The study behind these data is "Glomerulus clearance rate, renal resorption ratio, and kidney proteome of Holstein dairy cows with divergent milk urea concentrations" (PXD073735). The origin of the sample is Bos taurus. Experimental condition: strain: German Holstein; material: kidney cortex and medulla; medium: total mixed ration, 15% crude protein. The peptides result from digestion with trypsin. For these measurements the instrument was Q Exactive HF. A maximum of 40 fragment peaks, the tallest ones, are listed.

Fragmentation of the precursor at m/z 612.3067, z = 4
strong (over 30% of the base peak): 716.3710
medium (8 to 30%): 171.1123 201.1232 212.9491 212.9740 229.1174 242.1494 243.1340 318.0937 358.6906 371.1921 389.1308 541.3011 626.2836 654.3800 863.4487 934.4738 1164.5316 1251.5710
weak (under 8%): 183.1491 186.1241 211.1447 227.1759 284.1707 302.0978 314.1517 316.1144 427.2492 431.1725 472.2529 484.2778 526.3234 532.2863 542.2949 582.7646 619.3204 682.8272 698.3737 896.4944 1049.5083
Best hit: AVLQELLEADLSDDAFPFSTHK - 0.99
Formula: C110H168N26O37; Precursor mass error: -3.5 ppm; Explained intensity: 84%; Cleavages seen: 14 of 21; Protein match: Sarcosine dehydrogenase (SARDH, E1BB28); Species: Bos taurus; Precursor neutral mass: 2445.198 Da; Order not shown by the fragments: A1-V2, L3-E5, L7-E8, A9-D10, S19-T20, H21-K22
What each peak is:
b2	171.1123
int LS	201.1232
int LL	227.1759
int DL	229.1174
int LQ	242.1494
int EL	243.1340
y2	284.1707
int DDA	302.0978
int EAD	316.1144
int SDD	318.0937
y6^2	358.6906
int LQE	371.1921
int SDDA	389.1308
y4	472.2529
int LQEL	484.2778
b5	541.3011
y10^2	582.7646
y5	619.3204
y11^2	626.2836
b6	654.3800
y12^2	682.8272
y6-H2O	698.3737
y6	716.3710
y7	863.4487
b8	896.4944
y8	934.4738
y9	1049.5083
y10	1164.5316
y11	1251.5710